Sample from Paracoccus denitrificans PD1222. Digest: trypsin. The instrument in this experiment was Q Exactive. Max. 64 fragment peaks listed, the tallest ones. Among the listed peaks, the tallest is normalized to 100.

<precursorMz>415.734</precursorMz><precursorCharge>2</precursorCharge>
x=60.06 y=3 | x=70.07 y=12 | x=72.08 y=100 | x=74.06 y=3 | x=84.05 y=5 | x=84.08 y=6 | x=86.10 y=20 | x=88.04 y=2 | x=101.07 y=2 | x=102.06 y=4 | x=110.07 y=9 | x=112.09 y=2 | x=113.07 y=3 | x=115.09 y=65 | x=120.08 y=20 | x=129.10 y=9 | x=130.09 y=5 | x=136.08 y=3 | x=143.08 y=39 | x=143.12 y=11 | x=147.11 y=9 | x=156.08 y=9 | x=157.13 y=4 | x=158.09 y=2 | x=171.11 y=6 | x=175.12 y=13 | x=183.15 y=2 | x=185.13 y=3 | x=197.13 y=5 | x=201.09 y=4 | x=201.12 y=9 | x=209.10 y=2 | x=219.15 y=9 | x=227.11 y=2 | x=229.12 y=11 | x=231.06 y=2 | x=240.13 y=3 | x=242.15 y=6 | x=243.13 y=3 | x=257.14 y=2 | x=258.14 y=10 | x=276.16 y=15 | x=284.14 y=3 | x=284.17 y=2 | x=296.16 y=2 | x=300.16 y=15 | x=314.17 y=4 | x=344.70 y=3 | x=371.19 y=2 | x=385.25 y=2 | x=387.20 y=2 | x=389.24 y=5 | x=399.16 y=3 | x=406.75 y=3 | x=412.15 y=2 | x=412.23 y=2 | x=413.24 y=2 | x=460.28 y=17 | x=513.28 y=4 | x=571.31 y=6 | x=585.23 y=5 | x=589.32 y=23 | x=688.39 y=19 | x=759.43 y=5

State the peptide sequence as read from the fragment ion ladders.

Charge 2+ and m/z 415.734 put the neutral mass of the precursor at 829.453 Da.

y series, C-terminal end first, starting from the mass of water plus a proton (19.018):
y1 147.11: +128.09 = K
y2 276.16: +129.05 = E
y3 389.24: +113.08 = L/I
y4 460.28: +71.04 = A
y5 589.32: +129.04 = E
y6 688.39: +99.07 = V
y7 759.43: +71.04 = A
Mass difference, last y ion to MH+: 71.03 = A

Starting from a proton (1.007), the b series reads from the N-terminus:
b2 143.08: +142.07 = perhaps A + A
b3 242.15: +99.07 = V
b4 371.19: +129.04 = E

The match is the peptide AAVEAIEK. Its calculated mass is 829.455 Da. The masses do not tell L from I, so that choice is not read from the ladders.

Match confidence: 0.99
Identified fragments:
- 72.08: Imm-V
- 84.05: Imm-E-H2O
- 84.08: Imm-K-NH3
- 86.10: Imm-L/I
- 102.06: Imm-E
- 115.09: a2
- 129.10: y1-H2O
- 130.09: y1-NH3
- 143.08: b2
- 143.12: int(AV-CO)
- 147.11: y1
- 157.13: int(AI-CO)
- 171.11: int(AV)
- 185.13: int(AI)
- 201.09: int(EA)
- 201.12: int(VE-CO)
- 229.12: int(VE)
- 242.15: b3
- 243.13: int(IE)
- 258.14: y2-H2O
- 276.16: y2
- 296.16: int(EAI-H2O)
- 300.16: int(AVE)
- 314.17: int(EAI)
- 344.70: y6^2+
- 371.19: b4
- 389.24: y3
- 413.24: int(VEAI)
- 460.28: y4
- 571.31: y5-H2O
- 589.32: y5
- 688.39: y6
- 759.43: y7